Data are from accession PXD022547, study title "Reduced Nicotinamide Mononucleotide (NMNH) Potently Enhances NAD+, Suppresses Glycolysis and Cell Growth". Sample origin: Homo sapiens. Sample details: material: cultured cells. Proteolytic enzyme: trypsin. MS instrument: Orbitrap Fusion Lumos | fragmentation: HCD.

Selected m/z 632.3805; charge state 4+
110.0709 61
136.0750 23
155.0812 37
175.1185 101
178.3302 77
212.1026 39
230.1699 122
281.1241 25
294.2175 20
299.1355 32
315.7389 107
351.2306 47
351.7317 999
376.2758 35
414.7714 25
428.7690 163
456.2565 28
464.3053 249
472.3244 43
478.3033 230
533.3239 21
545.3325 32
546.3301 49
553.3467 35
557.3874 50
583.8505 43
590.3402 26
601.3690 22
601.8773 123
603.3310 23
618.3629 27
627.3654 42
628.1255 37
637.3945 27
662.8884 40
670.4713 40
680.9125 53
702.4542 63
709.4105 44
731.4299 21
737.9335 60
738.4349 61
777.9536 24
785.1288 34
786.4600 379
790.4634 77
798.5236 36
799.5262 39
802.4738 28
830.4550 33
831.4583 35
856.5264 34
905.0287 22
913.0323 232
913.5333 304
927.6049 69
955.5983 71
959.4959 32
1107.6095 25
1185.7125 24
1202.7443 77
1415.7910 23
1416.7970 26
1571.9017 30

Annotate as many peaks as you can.
175.1185 (y1), 472.3244 (y4), 601.3690 (y5), 553.3467 (y7++), 1202.7443 (y8), 601.8773 (y8++), 637.3945 (y9++), 680.9125 (y10++), 737.9335 (y11++), 1571.9017 (y12), 786.4600 (y12++), 913.0323 (y15++), 294.2175 (b1++), 702.4542 (b2), 351.7317 (b2++), 856.5264 (b4), 428.7690 (b4++), 955.5983 (b5), 478.3033 (b5++), 583.8505 (b7++), 627.3654 (b8++), 662.8884 (b9++), 709.4105 (b14+++), 1185.7125 (y8-NH3), 777.9536 (y12-NH3++), 618.3629 (b8-H2O++), 927.6049 (a5), 628.1255 (p-NH3++++), 155.0812 (internal-PG), 212.1026 (internal-PN), 281.1241 (internal-PNS-H2O), 299.1355 (internal-PNS), 731.4299 (internal-PFK[TMT6plex]E), 230.1699 (whole tag), 738.4349 (y11++ isotope), 913.5333 (y15++ isotope)

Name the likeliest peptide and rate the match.
1) [TMT6plex]-K[TMT6plex]DPGVPNSAPFK[TMT6plex]EALLR: 0.99

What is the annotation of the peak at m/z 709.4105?
That's b14+++ at m/z 709.4105, in other words the first 14 residues (KDPGVPNSAPFKEA), charge 3+.

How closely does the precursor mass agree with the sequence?
The mass error is -0.4 ppm, as the calculated m/z is 632.3807.

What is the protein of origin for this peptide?
Guanine nucleotide-binding protein-like 3 (GNL3, Q9BVP2), residues 46 to 62.

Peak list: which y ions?
y1, y4, y5, y7, y8, y9, y10, y11, y12 and y15.